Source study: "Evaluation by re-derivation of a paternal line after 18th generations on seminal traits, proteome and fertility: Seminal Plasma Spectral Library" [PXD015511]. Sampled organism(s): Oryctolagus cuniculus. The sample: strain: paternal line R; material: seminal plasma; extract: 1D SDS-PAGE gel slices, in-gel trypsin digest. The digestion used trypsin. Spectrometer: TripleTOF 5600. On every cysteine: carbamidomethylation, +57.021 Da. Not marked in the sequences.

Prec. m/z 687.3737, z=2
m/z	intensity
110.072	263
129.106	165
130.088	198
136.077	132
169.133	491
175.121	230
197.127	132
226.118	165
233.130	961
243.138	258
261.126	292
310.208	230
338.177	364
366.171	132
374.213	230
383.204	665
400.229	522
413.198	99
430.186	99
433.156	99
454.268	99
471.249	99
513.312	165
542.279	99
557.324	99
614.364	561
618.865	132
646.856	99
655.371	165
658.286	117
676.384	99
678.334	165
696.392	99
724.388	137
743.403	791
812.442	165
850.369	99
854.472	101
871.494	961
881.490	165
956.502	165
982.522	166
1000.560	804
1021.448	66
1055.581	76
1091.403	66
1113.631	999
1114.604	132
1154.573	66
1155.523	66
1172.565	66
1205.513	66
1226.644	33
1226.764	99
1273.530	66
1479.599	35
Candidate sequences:
#1 M(ox)ILEKETIPQR [very high, 99%]
Chemical formula: C59H104N16O19S
Calculated mass: 1372.7384 Da
Bond coverage: 8 of 10
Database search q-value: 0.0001
From protein: Serine peptidase inhibitor Kazal type 5 (SPINK5, G1SVW2)
Protein's organism: Oryctolagus cuniculus
Neutral mass: 1372.733 Da
Residues whose order the peaks leave open: M1-I2, P9-Q10
Peak labels: 175.12 y1, 197.13 b2-64, 226.12 int PQ, 233.13 a2, 261.13 b2, 374.21 b3, 383.20 y3-17, 400.23 y3, 513.31 y4, 557.32 y9(2+), 614.36 y5, 696.39 b6-64, 743.40 y6, 854.47 y7-17, 871.49 y7, 956.50 b8-18, 982.52 y8-18, 1000.56 y8, 1113.63 y9